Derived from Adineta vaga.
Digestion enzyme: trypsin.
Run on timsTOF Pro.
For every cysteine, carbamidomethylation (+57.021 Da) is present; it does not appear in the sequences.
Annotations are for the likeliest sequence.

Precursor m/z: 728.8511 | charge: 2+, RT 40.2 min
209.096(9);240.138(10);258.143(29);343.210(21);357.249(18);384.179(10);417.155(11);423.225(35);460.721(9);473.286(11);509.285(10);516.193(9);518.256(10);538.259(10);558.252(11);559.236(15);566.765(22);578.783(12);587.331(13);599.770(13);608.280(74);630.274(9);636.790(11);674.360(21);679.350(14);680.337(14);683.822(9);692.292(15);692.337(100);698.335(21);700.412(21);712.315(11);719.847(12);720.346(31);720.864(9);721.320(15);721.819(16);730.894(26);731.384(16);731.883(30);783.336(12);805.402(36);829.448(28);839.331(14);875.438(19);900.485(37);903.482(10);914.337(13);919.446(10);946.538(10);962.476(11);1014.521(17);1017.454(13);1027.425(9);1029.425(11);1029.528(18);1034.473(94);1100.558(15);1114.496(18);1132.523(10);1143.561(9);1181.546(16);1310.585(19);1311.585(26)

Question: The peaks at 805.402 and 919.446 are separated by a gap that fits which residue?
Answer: The gap equals 114.044 and corresponds to asparagine (N), which has a residue mass of 114.043.

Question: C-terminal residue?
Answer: Lysine [K].

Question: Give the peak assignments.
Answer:
423.225  y3+
783.336  y6+
1114.496  y9+
343.210  b3+
674.360  b6+
805.402  b7+
919.446  b8+
1034.473  b9+
1181.546  b10+
1310.585  b11+
258.143  y2-H2O+
509.285  b5-H2O+
719.847  precursor-H2O++
1311.585  b11+ isotope

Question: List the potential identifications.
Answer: SVRPSFMNDFEK
Est. probability: 0.99

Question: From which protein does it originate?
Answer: Clusterin-associated protein 1 (EDS130_LOCUS8285, A0A813XJM5, Adineta ricciae), residues 236 to 247; number of other genes with the same peptide: 21.

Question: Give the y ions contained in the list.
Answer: y3, y6 and y9.

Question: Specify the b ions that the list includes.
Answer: b3, b6, b7, b8, b9, b10 and b11.

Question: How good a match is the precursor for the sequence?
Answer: Theory gives m/z 728.8481; the error is then +4.1 ppm.